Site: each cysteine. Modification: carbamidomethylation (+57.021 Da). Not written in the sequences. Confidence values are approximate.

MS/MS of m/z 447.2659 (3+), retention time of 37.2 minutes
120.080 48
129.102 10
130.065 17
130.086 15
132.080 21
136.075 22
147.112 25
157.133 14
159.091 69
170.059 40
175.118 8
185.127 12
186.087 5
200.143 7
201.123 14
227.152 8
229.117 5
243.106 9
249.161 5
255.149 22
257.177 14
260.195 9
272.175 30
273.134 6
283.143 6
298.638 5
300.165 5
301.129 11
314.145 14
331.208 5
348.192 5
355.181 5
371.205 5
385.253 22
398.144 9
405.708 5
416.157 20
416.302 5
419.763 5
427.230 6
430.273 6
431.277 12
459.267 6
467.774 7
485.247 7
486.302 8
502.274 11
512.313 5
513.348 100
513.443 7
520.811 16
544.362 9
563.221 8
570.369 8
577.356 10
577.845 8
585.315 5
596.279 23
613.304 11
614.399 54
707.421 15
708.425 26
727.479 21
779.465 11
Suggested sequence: WLANQLTPLRK
Confidence: 99%
Alternatives: -
Modifications: none; Chemical formula: C62H102N18O15; Calculated mass: 1338.7772 Da; Error: -1.0 ppm; Explained intensity: 50%; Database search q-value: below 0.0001; Protein: Probable DNA polymerase epsilon subunit 2 (pole-2, Q19196); Position in protein: 333-343; Residues whose order the peaks leave open: P8-R10
Peak assignments:
- y4, 513.348
- imm(W), 159.091
- y5, 614.399
- a2, 272.175
- y1, 147.112
- b5-NH3, 596.279
- y6, 727.479
- y9²⁺, 520.811
- y1-NH3, 130.086
- internal ANQ, 314.145
- internal LA-CO, 157.133
- y4²⁺, 257.177
- internal LA, 185.127
- b5, 613.304
- y10²⁺, 577.356
- y1-H2O, 129.102
- internal NQ, 243.106
- b4, 485.247
- internal LANQ, 427.230
- b3, 371.205
- y7-NH3²⁺, 419.763
- b2, 300.165
- a5, 585.315
- internal AN, 186.087

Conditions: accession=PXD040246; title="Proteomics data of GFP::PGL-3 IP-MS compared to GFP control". The sample material stems from Caenorhabditis elegans. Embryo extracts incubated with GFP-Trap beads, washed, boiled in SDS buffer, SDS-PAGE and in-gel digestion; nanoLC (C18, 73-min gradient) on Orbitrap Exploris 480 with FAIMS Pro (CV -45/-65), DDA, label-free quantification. Conditions of this sample: material: embryos; treatment: heat stress (26 °C); extract: GFP-Trap immunoprecipitation. The digest was prepared with trypsin. Fragment spectra were generated by HCD and measured on Orbitrap Exploris 480.